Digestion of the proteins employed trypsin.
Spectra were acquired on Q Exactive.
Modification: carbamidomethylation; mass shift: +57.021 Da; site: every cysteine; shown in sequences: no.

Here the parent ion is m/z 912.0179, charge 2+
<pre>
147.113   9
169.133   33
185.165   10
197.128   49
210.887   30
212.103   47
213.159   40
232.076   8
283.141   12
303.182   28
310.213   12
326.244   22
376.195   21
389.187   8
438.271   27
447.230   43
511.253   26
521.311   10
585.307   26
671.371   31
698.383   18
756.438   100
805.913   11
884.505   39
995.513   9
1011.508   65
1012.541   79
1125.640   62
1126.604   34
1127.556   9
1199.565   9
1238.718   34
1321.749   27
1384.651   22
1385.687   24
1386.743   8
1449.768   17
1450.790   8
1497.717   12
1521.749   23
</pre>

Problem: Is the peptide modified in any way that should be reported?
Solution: Yes, the peptide carries oxidation on M5.

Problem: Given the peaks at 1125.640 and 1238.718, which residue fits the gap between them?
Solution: For a gap of 113.078, the match is leucine or isoleucine (L/I), with residue mass 113.084.

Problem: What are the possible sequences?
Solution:
- PVLQM(ox)ILQQPIVASNR (confident, 99%)

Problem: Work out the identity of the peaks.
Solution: 169.133 = a2, 185.165 = internal-VL-CO, 197.128 = b2, 213.159 = internal-VL, 310.213 = b3, 376.195 = y3, 389.187 = internal-LQM(ox), 438.271 = b4, 447.230 = y4, 521.311 = b5-CH4SO, 585.307 = b5, 698.383 = b6, 756.438 = y7, 884.505 = y8, 1125.640 = y10, 1238.718 = y11

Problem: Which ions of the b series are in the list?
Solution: b2, b3, b4, b5 and b6.

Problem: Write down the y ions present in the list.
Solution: y3, y4, y7, y8, y10 and y11.

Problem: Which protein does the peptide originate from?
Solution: Small ribosomal subunit protein uS9 (rpsI, Q57DW2), residues 70 to 85.